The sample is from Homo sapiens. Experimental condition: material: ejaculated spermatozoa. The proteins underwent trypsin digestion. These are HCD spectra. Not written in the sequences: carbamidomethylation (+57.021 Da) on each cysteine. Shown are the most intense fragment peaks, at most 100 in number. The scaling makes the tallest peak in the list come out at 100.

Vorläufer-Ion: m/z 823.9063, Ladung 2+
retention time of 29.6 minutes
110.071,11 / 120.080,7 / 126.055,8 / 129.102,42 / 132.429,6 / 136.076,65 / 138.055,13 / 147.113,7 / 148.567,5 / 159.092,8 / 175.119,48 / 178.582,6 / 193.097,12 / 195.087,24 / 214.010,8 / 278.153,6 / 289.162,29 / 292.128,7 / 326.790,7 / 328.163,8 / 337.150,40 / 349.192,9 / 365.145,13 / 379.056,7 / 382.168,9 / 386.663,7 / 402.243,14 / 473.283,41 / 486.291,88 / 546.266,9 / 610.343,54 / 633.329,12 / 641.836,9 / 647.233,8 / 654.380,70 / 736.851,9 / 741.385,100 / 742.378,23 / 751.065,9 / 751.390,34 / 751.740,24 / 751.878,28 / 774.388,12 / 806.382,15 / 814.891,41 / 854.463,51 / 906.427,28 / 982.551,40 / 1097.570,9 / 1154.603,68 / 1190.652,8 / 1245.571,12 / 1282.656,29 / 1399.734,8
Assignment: GSGYQGDKIMHAINR
Posterior probability: 99%
Modified residues: none
Molecular formula: C69H111N23O22S
Explained intensity: 61%
Backbone bonds with an ion: 12 of 14
From protein: Dipeptidyl peptidase 4 (DPP4, P27487)
Residues: 582-596
Neutral mass: 1645.798 Da
Stretches of unproven order: G1-S2, G3-Y4
Fragment annotation: 110.071 [imm(H)], 136.076 [imm(Y)], 175.119 [y1], 289.162 [y2], 292.128 [int YQ], 337.150 [a4], 365.145 [b4], 402.243 [y3], 473.283 [y4], 610.343 [y5], 633.329 [y11-NH3^2], 641.836 [y11^2], 647.233 [b7-H2O], 736.851 [b14^2], 741.385 [y6], 751.878 [y13^2], 814.891 [p-H2O^2], 854.463 [y7], 906.427 [b9], 982.551 [y8], 1097.570 [y9], 1154.603 [y10], 1245.571 [b12], 1282.656 [y11]